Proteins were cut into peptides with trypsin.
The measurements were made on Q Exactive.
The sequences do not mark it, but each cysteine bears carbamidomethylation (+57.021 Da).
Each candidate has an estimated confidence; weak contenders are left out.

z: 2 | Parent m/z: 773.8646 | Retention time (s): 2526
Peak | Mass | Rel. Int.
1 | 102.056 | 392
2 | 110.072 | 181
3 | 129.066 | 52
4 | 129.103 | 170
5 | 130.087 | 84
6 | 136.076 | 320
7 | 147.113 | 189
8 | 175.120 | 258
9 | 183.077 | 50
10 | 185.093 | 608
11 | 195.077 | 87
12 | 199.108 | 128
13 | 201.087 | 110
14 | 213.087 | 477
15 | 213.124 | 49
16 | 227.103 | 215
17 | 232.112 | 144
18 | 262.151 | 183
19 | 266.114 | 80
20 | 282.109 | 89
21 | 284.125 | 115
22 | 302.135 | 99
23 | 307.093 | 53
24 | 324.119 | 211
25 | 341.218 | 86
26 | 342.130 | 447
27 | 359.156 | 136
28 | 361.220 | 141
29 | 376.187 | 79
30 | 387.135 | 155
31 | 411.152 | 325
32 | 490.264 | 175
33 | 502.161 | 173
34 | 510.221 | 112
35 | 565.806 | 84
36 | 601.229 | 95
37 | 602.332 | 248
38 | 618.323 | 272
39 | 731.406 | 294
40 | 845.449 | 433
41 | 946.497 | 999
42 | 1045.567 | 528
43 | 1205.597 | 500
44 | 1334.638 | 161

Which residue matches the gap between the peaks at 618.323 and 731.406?
Measured gap 113.083 versus residue mass 113.084: a match to leucine or isoleucine (L/I).

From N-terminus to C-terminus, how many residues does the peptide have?
13 residues.

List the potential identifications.
DPECVTNLQEVSR
Chance of being right: 99%

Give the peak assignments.
102.056 imm. E
175.120 y1
185.093 a2
195.077 b2-H2O
199.108 internal PE-CO
213.087 b2
227.103 internal PE
262.151 y2
324.119 b3-H2O
342.130 b3
361.220 y3
387.135 internal PEC
490.264 y4
502.161 b4
601.229 b5
618.323 y5
731.406 y6
845.449 y7
946.497 y8
1045.567 y9
1205.597 y10
1334.638 y11

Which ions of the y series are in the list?
y1, y2, y3, y4, y5, y6, y7, y8, y9, y10 and y11.

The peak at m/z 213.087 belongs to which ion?
Ion: b2. m/z: 213.087. Corresponds to the first 2 residues (DP), charge 1+.

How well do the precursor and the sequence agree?
Error +3.4 ppm vs. calculated m/z 773.8619.

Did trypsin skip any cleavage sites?
Missed sites: 0.